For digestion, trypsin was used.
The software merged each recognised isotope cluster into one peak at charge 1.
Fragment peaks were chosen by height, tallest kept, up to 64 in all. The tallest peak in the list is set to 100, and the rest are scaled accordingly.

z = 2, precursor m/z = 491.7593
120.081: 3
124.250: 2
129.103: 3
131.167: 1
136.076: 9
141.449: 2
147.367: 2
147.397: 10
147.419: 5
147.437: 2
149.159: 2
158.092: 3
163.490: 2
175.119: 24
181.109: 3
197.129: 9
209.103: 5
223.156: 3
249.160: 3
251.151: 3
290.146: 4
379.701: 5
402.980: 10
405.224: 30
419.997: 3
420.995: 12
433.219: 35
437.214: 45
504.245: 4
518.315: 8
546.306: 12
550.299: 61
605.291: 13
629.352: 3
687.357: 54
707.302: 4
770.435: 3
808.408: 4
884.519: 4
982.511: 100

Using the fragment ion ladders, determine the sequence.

The uncharged mass of the precursor at m/z 491.7593 (2+) is 981.504 Da.

The y series goes from the C-terminus, and its starting value is water plus a proton (19.018):
y1 175.119: +156.101 = R
y2 290.146: +115.027 = D
y3 437.214: +147.068 = F
y4 550.299: +113.085 = L/I
y5 687.357: +137.058 = H
Spacing between the final y ion and MH+: 295.15 = an open gap

From the N-terminus, the b series, with one proton (1.007) as its origin:
b? 433.219: +432.212 = an open gap
b? 546.306: +113.087 = L/I
End of the b ladder to MH+ - H2O: 418.19 = an open gap

Partial sequence: <295.15>HLFDR. Read L as L or I.

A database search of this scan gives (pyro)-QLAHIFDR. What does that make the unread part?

(pyro)-QLA weighs 295.153, for the gap of 295.15.
Whole peptide: calculated 981.503 Da, measured 981.504.

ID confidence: 99%
Peak annotations:
175.119 → y1
290.146 → y2
437.214 → y3
550.299 → y4
687.357 → y5
379.701 → y6²⁺
433.219 → b4
546.306 → b5
158.092 → y1-NH3
197.129 → a2
405.224 → a4
982.511 → precursor
181.109 → int. AH-CO
209.103 → int. AH
223.156 → int. HI-CO
251.151 → int. HI
120.081 → Imm-F